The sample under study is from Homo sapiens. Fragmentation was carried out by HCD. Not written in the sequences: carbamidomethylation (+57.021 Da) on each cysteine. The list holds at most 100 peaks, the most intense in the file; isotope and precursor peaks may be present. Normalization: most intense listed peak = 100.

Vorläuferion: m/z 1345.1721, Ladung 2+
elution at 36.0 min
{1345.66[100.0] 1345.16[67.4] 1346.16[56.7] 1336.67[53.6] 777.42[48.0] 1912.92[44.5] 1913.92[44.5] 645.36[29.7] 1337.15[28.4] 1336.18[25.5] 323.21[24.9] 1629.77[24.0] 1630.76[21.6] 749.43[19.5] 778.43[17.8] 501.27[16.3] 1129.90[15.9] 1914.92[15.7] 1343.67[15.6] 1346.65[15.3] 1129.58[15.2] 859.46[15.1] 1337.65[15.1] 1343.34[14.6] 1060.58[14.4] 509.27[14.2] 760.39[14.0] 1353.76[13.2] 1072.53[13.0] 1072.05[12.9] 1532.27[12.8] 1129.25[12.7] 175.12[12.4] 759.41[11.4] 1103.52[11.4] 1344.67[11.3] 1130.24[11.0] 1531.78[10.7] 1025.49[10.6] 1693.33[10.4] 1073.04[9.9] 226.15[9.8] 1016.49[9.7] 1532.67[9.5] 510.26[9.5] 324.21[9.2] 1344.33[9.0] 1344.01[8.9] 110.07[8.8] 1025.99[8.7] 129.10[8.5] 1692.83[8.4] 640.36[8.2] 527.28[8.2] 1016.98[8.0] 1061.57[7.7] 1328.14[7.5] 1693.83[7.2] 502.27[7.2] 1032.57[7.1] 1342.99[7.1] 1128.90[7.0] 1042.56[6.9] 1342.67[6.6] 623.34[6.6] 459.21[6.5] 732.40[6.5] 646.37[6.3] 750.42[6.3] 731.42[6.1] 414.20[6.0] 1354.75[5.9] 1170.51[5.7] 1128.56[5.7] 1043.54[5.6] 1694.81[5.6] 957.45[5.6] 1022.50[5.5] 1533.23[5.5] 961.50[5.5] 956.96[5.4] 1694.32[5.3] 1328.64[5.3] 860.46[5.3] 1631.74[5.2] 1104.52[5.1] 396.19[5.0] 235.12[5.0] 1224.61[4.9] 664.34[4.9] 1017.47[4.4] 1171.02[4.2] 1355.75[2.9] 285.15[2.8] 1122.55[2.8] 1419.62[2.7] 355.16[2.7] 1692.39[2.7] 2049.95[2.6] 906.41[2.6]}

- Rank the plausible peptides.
  #1 EIGNLLHPSVPISNDEDVDNKVER | 0.99

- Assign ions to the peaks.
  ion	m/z
immonium H	110.07
y1	175.12
internal-HP	235.12
internal-IGN	285.15
b4-H2O	396.19
b4	414.20
b5-H2O	509.27
b5-NH3	510.26
b5	527.28
b6-NH3	623.34
b6	640.36
y5	645.36
y5 iso1	646.37
a7	749.43
b7-H2O	759.41
y6	760.39
b7	777.42
b7 iso1	778.43
y7	859.46
y7 iso1	860.46
y17++	956.96
y17++ iso1	957.45
b9	961.50
y18-H2O++	1016.49
y18-NH3++	1016.98
y18++	1025.49
y18++ iso1	1025.99
b10-H2O	1042.56
b10-NH3	1043.54
b10	1060.58
b10 iso1	1061.57
y9	1103.52
y9 iso1	1104.52
y20-H2O++	1129.58
p-H2O++	1336.18
p-NH3++	1336.67
y12	1419.62
y14	1629.77
y17	1912.92
y17 iso1	1913.92
y17 iso2	1914.92
y18	2049.95